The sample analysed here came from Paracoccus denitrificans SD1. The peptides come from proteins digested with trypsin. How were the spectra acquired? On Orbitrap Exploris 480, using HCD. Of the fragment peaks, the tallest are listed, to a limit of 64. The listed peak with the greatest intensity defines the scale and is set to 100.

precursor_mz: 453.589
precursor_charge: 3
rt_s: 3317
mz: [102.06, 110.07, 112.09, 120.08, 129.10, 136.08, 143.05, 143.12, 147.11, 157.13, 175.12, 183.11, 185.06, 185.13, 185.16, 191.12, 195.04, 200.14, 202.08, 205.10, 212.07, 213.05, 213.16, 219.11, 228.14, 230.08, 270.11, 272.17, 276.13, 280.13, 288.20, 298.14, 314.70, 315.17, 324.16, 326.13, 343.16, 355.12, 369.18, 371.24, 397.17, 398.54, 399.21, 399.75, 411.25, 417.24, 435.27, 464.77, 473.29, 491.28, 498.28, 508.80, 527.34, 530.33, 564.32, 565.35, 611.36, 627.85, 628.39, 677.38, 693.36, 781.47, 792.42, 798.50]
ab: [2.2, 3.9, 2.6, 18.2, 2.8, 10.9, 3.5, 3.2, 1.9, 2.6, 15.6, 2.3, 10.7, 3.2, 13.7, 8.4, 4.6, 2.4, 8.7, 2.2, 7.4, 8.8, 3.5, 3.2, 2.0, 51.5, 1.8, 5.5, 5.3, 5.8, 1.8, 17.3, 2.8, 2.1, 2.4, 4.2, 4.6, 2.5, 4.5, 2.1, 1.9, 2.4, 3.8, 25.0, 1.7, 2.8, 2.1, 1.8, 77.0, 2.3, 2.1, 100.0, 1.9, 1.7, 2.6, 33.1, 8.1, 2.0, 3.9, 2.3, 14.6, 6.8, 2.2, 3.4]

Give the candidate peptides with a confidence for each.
{"DNIAFGLTVRPR": "99%"}

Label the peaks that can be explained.
112.09 = immonium R-NH3; 120.08 = immonium F; 157.13 = int(IA-CO); 175.12 = y1; 185.13 = int(IA); 191.12 = int(AF-CO); 200.14 = int(NI-CO); 202.08 = a2; 205.10 = int(FG); 212.07 = b2-H2O; 213.05 = b2-NH3; 219.11 = int(AF); 228.14 = int(NI); 230.08 = b2; 272.17 = y2; 276.13 = int(AFG); 314.70 = y5²⁺; 315.17 = a3; 326.13 = b3-NH3; 343.16 = b3; 371.24 = y6²⁺; 397.17 = b4-NH3; 399.75 = y7²⁺; 411.25 = y3-NH3; 464.77 = y8-NH3²⁺; 473.29 = y8²⁺; 508.80 = y9²⁺; 527.34 = y4; 565.35 = y10²⁺; 611.36 = y5-NH3; 628.39 = y5; 781.47 = y7-NH3; 798.50 = y7

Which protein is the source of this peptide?
Sulfate ABC transporter, ATPase subunit (Pden_1797, A1B300), residues 93 to 104.

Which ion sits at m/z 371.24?
m/z 371.24, ion y6²⁺, the last 6 residues (LTVRPR), charge 2+.

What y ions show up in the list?
y1, y2, y4, y5, y6, y7, y8, y9 and y10.